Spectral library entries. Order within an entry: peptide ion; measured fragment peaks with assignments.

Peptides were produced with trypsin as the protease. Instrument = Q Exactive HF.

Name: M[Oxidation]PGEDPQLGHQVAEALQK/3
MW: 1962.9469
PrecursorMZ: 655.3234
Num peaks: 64
101.071 28 immonium Q
102.055 13 immonium E
110.071 27 immonium H
112.076 12
120.081 63
129.065 13
129.102 67 y1-H2O
130.086 24 y1-NH3
136.075 26
147.112 43 y1
157.133 13 int AL-CO
169.096 12
171.112 13 int LG
173.127 16
175.118 60
181.096 52 b2-CH4SO
183.148 11
185.128 13 int AL
185.164 12
187.071 11 int GE
197.128 13
201.123 18
215.138 13
217.099 18 a2
226.117 33 int PQ
229.117 18
245.094 30 b2
257.160 12 y2-H2O
258.144 37 y2-NH3
275.170 17 y2
294.106 16
295.151 14
383.166 17
399.150 26 int PGED
432.254 12
459.290 18 y4
482.185 24 b5-CH4SO
512.280 22 y9++
528.175 16 b5-H2O
546.185 18 b5
606.308 36 y17+++
627.985 12
628.315 19
633.989 38 precursor-CH4SO+++
637.302 12
649.317 37 precursor-H2O+++
659.370 36 y6
701.376 12 y13-NH3++
709.888 100 y13++
744.328 15 b14-H2O++
746.376 25
756.851 24
758.434 29 y7
779.847 16 b15-H2O++
831.916 13 y15++
835.426 20
859.456 12
860.437 37 y16++
886.499 35 y8
908.958 33 y17++
935.429 14
974.486 19
1080.572 26 y10
1418.768 12 y13
ID confidence: 0.99